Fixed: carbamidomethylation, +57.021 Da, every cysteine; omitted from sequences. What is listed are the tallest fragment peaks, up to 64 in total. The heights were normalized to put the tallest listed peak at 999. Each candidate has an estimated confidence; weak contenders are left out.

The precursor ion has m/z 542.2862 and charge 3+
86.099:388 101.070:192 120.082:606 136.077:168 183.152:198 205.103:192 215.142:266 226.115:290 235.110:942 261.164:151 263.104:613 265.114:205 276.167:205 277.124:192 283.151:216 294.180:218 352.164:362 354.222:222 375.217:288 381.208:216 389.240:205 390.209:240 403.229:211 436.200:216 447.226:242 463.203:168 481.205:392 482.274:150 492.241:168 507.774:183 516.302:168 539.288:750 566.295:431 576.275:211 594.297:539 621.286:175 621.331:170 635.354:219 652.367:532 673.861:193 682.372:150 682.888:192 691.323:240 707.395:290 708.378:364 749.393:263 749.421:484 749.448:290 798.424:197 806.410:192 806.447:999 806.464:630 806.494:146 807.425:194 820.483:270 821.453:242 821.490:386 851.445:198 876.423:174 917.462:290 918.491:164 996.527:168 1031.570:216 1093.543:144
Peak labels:
y2 294.180
y3 381.208
y5 539.288
y6 652.367
y7 749.421
y7^2+ 375.217
y8 806.447
y10 1031.570
b3 352.164
b4 481.205
b5 594.297
b8 876.423
y9-NH3 917.462
y10-NH3^2+ 507.774
b4-H2O 463.203
b5-H2O 576.275
a5 566.295
internal-GFEL 447.226
immonium L/I 86.099
immonium Q 101.070
immonium F 120.082
Proposed peptides:
* FGFELPQGPLGTSFK [high]
Modified residues: none | Chemical formula: C78H113N17O21 | Precursor error: +4.4 ppm | Intensity explained: 42% | Cleavages seen: 9 of 14 | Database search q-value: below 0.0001 | Organism: Homo sapiens | Residues the ladder does not order: F1-F3, P6-Q7, G11-T12, F14-K15

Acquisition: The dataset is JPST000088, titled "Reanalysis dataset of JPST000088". Source organism: Homo sapiens. Raw data were re-searched with three search engines and a combined score under target-decoy FDR control. Runs are repeated analyses of the same fibroblast line, with no experimental groups. Digest: trypsin. Recorded on TripleTOF 5600.